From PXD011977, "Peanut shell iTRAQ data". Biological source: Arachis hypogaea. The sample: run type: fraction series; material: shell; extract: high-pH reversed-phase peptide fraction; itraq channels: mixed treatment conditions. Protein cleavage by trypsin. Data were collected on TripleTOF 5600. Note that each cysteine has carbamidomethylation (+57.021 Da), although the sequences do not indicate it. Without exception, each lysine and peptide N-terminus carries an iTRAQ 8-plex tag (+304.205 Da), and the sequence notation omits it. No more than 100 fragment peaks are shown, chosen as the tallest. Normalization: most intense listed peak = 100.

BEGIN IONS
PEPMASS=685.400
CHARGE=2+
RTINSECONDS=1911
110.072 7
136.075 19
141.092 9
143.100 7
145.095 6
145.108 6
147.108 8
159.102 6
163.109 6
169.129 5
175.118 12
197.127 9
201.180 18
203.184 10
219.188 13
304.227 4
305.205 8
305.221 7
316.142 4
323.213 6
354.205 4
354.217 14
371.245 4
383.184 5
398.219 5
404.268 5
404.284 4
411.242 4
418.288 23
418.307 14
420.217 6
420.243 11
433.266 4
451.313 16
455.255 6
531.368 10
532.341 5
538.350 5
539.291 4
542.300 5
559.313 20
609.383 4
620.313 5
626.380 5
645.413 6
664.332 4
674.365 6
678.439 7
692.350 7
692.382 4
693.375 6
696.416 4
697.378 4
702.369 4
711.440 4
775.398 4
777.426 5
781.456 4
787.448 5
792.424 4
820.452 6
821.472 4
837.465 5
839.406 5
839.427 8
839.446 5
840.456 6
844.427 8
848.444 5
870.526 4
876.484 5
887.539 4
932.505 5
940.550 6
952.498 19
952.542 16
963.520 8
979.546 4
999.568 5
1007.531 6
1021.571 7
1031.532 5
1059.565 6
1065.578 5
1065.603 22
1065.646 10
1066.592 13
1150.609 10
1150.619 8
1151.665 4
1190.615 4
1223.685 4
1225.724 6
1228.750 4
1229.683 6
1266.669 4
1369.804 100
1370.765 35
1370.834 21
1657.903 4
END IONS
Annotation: 175.118 -> y(1); 371.245 -> y(3); 692.382 -> y(6); 839.446 -> y(7); 420.217 -> y(7)++; 952.542 -> y(8); 678.439 -> b(3); 999.568 -> b(6); 354.217 -> y(3)-NH3; 455.255 -> y(4)-NH3; 674.365 -> y(6)-H2O; 136.075 -> imm. Y; 840.456 -> y(7) isotope
Best hit: ILFGYTPVR
Reliability: 90%
Mods: only the fixed ones; Chemical formula: C59[13C]7H104N15[15N]O15; Monoisotopic mass: 1368.8072 Da; Matched intensity: 13%; Measured neutral mass: 1368.785 Da; Order not shown by the fragments: G4-T6, P7-V8